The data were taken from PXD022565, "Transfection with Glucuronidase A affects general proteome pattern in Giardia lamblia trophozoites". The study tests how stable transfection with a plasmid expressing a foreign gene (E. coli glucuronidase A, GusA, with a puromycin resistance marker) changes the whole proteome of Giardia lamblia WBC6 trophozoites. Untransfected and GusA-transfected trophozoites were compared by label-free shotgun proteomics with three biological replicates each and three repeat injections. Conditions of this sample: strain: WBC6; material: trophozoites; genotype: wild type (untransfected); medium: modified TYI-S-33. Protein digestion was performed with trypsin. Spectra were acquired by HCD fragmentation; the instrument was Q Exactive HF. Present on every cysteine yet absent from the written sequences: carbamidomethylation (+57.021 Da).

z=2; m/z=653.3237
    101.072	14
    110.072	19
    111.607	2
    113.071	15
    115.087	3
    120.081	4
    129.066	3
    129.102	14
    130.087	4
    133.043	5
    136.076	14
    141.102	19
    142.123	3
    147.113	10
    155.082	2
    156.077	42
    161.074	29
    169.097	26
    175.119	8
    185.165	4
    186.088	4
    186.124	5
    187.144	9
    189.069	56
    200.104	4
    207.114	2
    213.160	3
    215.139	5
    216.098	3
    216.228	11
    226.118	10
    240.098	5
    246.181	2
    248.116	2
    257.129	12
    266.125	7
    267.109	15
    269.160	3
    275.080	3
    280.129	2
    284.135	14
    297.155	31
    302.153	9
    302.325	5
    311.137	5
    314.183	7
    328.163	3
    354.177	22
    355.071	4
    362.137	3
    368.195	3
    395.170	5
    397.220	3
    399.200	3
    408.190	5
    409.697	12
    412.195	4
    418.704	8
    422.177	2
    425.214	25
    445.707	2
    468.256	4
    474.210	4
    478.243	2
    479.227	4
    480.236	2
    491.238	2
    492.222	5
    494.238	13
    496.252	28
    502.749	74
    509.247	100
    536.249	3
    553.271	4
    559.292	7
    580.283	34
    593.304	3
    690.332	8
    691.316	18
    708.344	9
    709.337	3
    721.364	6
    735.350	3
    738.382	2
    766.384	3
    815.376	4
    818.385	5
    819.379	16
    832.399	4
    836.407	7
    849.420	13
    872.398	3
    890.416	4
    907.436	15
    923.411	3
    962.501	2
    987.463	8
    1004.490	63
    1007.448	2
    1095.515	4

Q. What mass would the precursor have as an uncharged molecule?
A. Using (m/z − 1.00728) × 2, the mass is 1304.633 Da.

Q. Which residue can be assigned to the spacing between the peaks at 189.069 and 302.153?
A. Gap 113.084: leucine or isoleucine (L/I), residue mass 113.084.

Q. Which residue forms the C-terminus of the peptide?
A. H, histidine.

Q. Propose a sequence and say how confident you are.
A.
- GMIPAQQAPQQH [0.99]

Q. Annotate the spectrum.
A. 509.247: y4 | 502.749: y9²⁺ | 1004.490: y9 | 189.069: b2 | 156.077: y1 | 580.283: y5 | 297.155: int. PAQ | 161.074: a2 | 496.252: int. PAQQA | 169.097: int. PA | 425.214: int. PAQQ | 354.177: int. PQQ | 110.072: imm. H | 141.102: int. PA-CO | 691.316: y6-NH3 | 819.379: y7-NH3 | 267.109: y2-NH3 | 907.436: y8 | 101.072: imm. Q | 284.135: y2 | 494.238: y9-NH3²⁺ | 226.118: int. PQ | 302.153: b3 | 708.344: y6 | 987.463: y9-NH3 | 418.704: y7²⁺ | 266.125: y2-H2O | 559.292: y10²⁺ | 836.407: y7 | 395.170: y3-NH3 | 492.222: y4-NH3 | 200.104: int. AQ | 412.195: y3 | 890.416: y8-NH3 | 709.337: b7-NH3 | 399.200: int. AQQA | 328.163: int. AQQ | 593.304: int. PAQQAP | 445.707: y8-NH3²⁺ | 491.238: y4-H2O

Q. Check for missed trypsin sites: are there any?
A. Missed cleavages: none.

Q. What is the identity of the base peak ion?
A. m/z 509.247 represents y4, namely the last 4 residues (PQQH), charge 1+.

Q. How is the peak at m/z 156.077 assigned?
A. The annotation at m/z 156.077 is y1, which stands for the last residue (H), charge 1+.

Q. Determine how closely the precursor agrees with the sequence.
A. Calculated m/z 653.3221 implies an error of +2.5 ppm.